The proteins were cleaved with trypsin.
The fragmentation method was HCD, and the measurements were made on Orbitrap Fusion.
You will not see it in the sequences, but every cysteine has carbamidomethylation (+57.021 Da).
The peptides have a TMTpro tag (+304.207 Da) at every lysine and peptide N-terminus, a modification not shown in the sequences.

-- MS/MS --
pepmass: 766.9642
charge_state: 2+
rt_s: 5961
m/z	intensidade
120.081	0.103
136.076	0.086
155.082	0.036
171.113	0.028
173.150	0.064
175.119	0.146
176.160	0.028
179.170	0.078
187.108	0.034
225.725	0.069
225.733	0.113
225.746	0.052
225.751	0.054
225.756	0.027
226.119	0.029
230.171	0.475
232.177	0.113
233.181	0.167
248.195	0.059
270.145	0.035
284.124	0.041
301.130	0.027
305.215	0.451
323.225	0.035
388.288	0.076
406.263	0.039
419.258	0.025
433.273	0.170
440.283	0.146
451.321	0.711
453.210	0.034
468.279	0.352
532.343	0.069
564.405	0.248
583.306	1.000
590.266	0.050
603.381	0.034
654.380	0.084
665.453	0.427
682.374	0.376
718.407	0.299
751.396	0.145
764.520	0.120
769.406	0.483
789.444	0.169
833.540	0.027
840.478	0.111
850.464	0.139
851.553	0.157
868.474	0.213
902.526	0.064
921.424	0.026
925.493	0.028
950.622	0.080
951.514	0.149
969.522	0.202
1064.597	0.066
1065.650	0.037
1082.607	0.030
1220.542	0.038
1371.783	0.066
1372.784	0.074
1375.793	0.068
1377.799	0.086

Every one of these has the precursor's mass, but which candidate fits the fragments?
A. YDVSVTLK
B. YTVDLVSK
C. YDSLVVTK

Result: A, YDVSVTLK. Count the b and y ions that match: 14 for A, 5 for B and 6 for C.

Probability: 99%
Matched peaks: Imm-Y = 136.076, int VS = 187.108, cleaved tag = 305.215, a1 = 440.283, y1 = 451.321, b1 = 468.279, y2 = 564.405, b2 = 583.306, a3 = 654.380, y3 = 665.453, b3 = 682.374, b4-H2O = 751.396, y4 = 764.520, b4 = 769.406, y5-H2O = 833.540, a5 = 840.478, b5-H2O = 850.464, y5 = 851.553, b5 = 868.474, y6 = 950.622, b6-H2O = 951.514, b6 = 969.522, b7-H2O = 1064.597, y7 = 1065.650, b7 = 1082.607